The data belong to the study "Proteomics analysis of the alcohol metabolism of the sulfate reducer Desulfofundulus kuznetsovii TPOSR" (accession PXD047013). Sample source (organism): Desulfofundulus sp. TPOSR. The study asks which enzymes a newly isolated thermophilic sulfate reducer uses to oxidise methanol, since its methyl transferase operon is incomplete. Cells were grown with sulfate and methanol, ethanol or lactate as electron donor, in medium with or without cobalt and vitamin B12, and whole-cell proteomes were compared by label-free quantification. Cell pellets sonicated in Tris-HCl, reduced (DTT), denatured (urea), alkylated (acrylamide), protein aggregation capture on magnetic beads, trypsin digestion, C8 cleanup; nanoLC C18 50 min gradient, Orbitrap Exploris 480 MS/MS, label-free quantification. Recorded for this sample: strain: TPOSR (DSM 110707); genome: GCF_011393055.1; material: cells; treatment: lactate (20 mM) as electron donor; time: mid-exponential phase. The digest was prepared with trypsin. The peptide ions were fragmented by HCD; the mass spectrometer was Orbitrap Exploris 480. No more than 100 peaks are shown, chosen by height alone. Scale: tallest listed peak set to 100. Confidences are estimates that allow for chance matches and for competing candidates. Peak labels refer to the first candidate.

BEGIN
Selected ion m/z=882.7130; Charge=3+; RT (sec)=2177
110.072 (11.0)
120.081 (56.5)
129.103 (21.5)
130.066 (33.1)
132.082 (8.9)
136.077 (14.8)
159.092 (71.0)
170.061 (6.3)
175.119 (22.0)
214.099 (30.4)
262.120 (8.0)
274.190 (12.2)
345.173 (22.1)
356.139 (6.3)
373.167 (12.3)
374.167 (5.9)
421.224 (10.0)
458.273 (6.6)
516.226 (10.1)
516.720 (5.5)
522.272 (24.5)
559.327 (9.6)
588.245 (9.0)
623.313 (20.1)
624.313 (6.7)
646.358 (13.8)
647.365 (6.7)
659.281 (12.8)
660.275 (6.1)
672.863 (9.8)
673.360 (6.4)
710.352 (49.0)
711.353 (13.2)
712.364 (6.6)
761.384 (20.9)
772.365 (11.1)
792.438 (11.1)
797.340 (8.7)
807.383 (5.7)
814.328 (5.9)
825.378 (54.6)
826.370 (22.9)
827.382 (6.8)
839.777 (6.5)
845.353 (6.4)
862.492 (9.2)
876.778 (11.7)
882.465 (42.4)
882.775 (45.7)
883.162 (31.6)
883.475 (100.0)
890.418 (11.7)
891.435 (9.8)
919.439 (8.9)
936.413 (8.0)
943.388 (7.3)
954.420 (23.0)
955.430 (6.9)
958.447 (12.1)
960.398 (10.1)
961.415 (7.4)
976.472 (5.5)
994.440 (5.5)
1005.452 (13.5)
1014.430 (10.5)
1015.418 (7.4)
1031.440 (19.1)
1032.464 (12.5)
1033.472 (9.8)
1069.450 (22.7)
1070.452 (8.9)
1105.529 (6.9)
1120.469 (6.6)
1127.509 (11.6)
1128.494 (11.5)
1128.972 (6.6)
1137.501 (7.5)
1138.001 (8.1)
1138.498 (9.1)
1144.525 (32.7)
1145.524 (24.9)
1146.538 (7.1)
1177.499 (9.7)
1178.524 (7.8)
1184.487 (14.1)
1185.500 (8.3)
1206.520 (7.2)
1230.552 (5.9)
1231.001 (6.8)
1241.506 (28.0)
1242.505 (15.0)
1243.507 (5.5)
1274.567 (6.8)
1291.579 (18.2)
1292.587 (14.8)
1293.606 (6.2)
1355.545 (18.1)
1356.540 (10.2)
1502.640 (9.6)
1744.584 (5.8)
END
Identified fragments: 110.07 imm. H | 120.08 imm. F | 136.08 imm. Y | 159.09 imm. W | 175.12 y1 | 262.12 int. FN | 274.19 y2 | 345.17 a2 | 373.17 b2 | 374.17 b2 M+1 | 421.22 y3 | 458.27 y4-CH4SO | 516.23 b8^2+ | 522.27 y4 | 623.31 y5 | 624.31 y5 M+1 | 646.36 y6-CH4SO | 647.37 y6-CH4SO M+1 | 660.28 b5 | 710.35 y6 | 711.35 y6 M+1 | 761.38 y7-CH4SO | 797.34 b6 | 825.38 y7 | 936.41 y8-H2O | 954.42 y8 | 955.43 y8 M+1 | 960.40 b7 | 1005.45 y9-CH4SO | 1031.44 b8 | 1069.45 y9 | 1070.45 y9 M+1 | 1128.49 y20-H2O^2+ | 1128.97 y20-NH3^2+ | 1137.50 y20^2+ | 1138.00 y20^2+ M+1 | 1138.50 y20^2+ M+2 | 1144.53 b9 | 1145.52 b9 M+1 | 1177.50 y11-CH4SO | 1184.49 y10 | 1185.50 y10 M+1 | 1241.51 y11 | 1242.51 y11 M+1 | 1243.51 y11 M+2 | 1291.58 b10 | 1292.59 b10 M+1 | 1355.55 y12 | 1356.54 y12 M+1
Putative IDs:
#1 WWDATHYALFNGDDEDSTTM(+15.99)VR, 99%
Molecular formula: C116H160N30O40S
Calculated mass: 2645.1129 Da
Precursor mass error: +1.6 ppm
Share of listed intensity explained: 55%
Cleavages seen: 18 of 21
Precursor neutral mass: 2645.117 Da